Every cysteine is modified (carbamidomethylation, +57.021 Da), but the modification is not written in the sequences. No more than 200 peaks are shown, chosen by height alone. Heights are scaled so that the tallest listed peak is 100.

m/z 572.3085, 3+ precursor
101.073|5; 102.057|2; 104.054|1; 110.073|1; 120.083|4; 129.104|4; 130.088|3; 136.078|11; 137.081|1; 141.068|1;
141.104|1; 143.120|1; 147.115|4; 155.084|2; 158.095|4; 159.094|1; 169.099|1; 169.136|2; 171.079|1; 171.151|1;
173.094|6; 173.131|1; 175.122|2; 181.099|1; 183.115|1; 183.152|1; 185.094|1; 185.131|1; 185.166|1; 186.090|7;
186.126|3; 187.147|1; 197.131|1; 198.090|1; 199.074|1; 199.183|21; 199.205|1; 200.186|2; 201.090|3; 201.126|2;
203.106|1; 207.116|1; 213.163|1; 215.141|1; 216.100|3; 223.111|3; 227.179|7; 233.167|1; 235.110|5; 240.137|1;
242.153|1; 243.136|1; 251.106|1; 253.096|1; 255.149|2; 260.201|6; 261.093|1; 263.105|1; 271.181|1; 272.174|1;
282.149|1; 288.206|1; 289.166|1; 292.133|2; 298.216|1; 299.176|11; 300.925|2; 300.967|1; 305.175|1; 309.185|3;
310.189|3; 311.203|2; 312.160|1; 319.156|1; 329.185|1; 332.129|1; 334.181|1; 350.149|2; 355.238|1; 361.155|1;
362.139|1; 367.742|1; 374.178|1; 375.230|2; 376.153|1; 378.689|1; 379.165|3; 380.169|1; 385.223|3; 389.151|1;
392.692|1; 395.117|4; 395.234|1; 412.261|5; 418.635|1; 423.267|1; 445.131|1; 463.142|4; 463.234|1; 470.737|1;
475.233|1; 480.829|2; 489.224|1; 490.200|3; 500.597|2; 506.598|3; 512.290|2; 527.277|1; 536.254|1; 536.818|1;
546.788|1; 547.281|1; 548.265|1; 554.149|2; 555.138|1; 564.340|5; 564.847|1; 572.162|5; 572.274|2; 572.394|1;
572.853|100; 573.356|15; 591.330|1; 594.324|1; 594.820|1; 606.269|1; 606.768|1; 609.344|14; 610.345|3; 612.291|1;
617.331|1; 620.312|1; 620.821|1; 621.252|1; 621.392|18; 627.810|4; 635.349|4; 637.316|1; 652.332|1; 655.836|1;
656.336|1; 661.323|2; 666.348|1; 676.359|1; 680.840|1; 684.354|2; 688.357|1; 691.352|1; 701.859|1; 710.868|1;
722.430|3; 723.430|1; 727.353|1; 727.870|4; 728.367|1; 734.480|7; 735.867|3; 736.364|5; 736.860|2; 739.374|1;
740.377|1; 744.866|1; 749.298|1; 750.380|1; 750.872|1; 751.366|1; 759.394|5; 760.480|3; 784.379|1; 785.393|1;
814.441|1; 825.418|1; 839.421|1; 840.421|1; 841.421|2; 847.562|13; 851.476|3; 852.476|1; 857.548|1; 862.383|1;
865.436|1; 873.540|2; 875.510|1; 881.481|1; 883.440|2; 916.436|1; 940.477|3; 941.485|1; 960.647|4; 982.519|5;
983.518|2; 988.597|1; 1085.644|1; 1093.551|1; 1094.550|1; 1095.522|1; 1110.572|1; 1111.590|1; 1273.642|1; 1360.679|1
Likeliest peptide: LIQSYQMELPHDLK (0.99)
Chemical formula: C77H123N19O23S | Monoisotopic mass: 1713.8760 Da | Precursor mass error: +16.1 ppm | Intensity explained: 26% | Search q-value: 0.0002 | Source protein: Phosphotransferase family protein (RAK27_15640, A0AAW9JWT1) | Taxon: Carnobacterium maltaromaticum | Order not fixed by the main ion series: none
Labelled peaks:
immonium Q	101.073
immonium E	102.057
immonium M	104.054
immonium H	110.073
y1-H2O	129.104
y1-NH3	130.088
immonium Y	136.078
immonium Y 13C	137.081
y1	147.115
a2	199.183
a2 13C	200.186
b2	227.179
y2	260.201
y5++	305.175
internal IQS	329.185
internal PHD	350.149
b3	355.238
internal QSY-H2O	361.155
internal MEL	374.178
y3	375.230
internal QSY	379.165
internal QSY 13C	380.169
internal QME	389.151
internal LPHD	463.234
y4	512.290
y9-H2O++	546.788
y9-NH3++	547.281
y5-H2O	591.330
y5	609.344
y5 13C	610.345
y11++	680.840
y6	722.430
y6 13C	723.430
y12-H2O++	735.867
y12-NH3++	736.364
y12-NH3++ 13C	736.860
y12++	744.866
y7	851.476
y7 13C	852.476
y8	982.519
y8 13C	983.518
y9-NH3	1093.551
y9-NH3 13C	1094.550
y9	1110.572
y10	1273.642
y11	1360.679

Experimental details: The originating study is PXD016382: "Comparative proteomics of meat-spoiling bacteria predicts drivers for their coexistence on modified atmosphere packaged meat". Cleavage enzyme: trypsin. Spectra were acquired by HCD fragmentation; the instrument was Q Exactive HF-X.